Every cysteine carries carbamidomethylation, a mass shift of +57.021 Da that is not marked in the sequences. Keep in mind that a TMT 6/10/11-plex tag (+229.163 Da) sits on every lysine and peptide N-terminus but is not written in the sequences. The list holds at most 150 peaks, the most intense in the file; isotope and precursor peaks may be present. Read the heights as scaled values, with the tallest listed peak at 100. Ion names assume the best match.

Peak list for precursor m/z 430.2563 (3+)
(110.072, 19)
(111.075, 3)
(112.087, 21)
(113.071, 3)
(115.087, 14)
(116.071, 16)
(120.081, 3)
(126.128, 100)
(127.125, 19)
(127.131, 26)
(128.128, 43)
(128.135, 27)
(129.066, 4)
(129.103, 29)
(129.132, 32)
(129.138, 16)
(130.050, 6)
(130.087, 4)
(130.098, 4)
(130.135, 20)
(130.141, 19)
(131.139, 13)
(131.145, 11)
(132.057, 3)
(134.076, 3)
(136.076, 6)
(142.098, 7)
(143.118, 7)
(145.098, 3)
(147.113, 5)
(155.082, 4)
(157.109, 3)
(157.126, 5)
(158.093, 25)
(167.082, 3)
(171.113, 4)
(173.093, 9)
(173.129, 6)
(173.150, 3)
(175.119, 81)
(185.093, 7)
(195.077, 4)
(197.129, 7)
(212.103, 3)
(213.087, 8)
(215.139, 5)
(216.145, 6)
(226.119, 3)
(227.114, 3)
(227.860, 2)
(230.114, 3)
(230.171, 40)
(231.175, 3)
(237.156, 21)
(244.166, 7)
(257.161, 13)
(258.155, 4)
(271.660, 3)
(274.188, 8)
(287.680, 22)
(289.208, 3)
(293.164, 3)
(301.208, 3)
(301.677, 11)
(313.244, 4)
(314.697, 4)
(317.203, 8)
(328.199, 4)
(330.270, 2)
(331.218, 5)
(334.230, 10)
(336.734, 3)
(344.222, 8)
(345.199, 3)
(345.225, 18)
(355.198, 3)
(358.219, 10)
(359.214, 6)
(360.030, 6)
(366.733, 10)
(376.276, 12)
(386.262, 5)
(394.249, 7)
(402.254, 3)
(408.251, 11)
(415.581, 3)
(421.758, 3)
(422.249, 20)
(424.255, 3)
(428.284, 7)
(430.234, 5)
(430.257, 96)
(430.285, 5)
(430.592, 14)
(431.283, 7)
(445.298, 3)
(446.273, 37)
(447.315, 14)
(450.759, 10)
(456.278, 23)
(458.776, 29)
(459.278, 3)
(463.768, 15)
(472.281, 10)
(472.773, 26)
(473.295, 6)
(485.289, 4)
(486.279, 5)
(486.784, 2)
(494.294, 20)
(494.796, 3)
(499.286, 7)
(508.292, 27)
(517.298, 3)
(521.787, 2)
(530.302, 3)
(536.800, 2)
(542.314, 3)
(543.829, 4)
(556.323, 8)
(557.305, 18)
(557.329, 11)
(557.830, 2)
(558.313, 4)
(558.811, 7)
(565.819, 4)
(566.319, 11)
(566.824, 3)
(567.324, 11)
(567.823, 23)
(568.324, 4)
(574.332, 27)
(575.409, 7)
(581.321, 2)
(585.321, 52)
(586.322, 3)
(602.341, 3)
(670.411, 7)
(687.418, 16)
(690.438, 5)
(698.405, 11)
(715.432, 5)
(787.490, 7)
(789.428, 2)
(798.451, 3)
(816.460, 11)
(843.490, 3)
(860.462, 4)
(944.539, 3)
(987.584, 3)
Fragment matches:
175.119: y(1) +R
274.188: y(2) +V
345.225: y(3) +A
446.273: y(4) +T
574.332: y(5) +Q
687.418: y(6) +I
816.460: y(7) +E
317.203: b(1) +S
237.156: b(2)++ +R
602.341: b(3) +E
301.677: b(3)++
715.432: b(4) +I
358.219: b(4)++
843.490: b(5) +Q
422.249: b(5)++
944.539: b(6) +T
472.773: b(6)++
508.292: b(7)++ +A
157.109: y(1)-H2O
158.093: y(1)-NH3
257.161: y(2)-NH3
328.199: y(3)-NH3
556.323: y(5)-H2O
557.305: y(5)-NH3
798.451: y(7)-H2O
456.278: b(2)-NH3
585.321: b(3)-NH3
293.164: b(3)-NH3++
698.405: b(4)-NH3
463.768: b(6)-H2O++
499.286: b(7)-H2O++
289.208: a(1)
424.255: precursor-H2O+++
430.257: precursor+++
143.118: internal AV-CO
145.098: internal TA-CO
155.082: internal TA-H2O
171.113: internal AV
173.093: internal TA
212.103: internal QT-H2O
230.114: internal QT
112.087: immonium R-NH3
230.171: tag ion
126.128: reporter ion
127.125: reporter ion
127.131: reporter ion
128.128: reporter ion
128.135: reporter ion
129.132: reporter ion
129.138: reporter ion
130.135: reporter ion
130.141: reporter ion
131.139: reporter ion
131.145: reporter ion
231.175: tag ion iso1
430.592: precursor+++ iso1
558.313: y(5)-NH3 iso1
586.322: b(3)-NH3 iso1
Leading candidate: SREIQTAVR
Estimated probability: 99%
PTMs: only the fixed ones
Chemical formula: C51[13C]4H98N17[15N]O17
Explained intensity: 64%
Bonds covered: 8 of 8
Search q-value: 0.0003
Protein match: Histone H2B (His2B, P02283)
Organism: Drosophila melanogaster
Neutral mass: 1287.747 Da
Termini: one end was not made by the enzyme
Order not fixed by the main ion series: none

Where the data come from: The origin of the sample is Drosophila melanogaster. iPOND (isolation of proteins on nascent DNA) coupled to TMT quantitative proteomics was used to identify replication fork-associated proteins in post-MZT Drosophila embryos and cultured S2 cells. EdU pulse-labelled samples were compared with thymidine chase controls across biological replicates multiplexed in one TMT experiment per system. Conditions of this sample: extract: iPOND streptavidin pull-down of EdU-labelled nascent chromatin; multiplexed conditions: EdU pulse and thymidine chase replicates. Enzymatic digestion was performed using trypsin. Fragmented using HCD.